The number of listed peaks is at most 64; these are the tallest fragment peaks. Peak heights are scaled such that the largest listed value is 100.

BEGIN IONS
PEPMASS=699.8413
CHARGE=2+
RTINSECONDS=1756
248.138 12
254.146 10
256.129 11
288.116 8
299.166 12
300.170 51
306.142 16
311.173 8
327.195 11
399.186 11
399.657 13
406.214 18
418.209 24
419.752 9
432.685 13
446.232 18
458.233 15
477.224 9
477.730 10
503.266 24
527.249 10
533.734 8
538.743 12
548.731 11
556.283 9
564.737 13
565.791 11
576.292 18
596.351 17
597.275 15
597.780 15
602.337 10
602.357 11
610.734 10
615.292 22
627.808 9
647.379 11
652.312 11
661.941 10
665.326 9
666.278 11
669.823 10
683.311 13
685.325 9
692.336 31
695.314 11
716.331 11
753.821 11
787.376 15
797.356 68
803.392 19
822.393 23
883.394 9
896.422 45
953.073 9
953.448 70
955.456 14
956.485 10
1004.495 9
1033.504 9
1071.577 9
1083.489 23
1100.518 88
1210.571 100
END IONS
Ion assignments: b3 at 299.166; y6 2+ at 399.186; y3 at 406.214; FGVN internal at 418.209; b4 at 446.232; y8 2+ at 477.224; y8 2+ isotope at 477.730; b5 at 503.266; b6 at 602.337; y5-NH3 at 666.278; y5 at 683.311; y6 at 797.356; y7 at 896.422; y8 at 953.448; y9-NH3 at 1083.489; y9 at 1100.518
Putative peptide: AVQFGVNNYC[Carbamidomethyl]VK [confident]
Modifications: carbamidomethylation on C10
Calculated mass: 1397.6762 Da
Share of listed intensity explained: 39%
From protein: Chemotaxis receiver domain protein cheYII (CCNA_00446, A0A0H3C4P3)
Protein positions: 99-110
Measured neutral mass: 1397.668 Da
Order not fixed by the main ion series: A1-Q3, N8-Y9, C10-K12

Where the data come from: The sample was obtained from Caulobacter vibrioides NA1000. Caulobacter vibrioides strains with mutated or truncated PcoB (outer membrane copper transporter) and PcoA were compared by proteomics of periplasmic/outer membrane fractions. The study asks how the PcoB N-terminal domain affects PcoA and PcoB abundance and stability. Recorded for this sample: strain: NA1000; medium: PYE. For digestion, trypsin was used. Acquisition instrument: timsTOF Pro.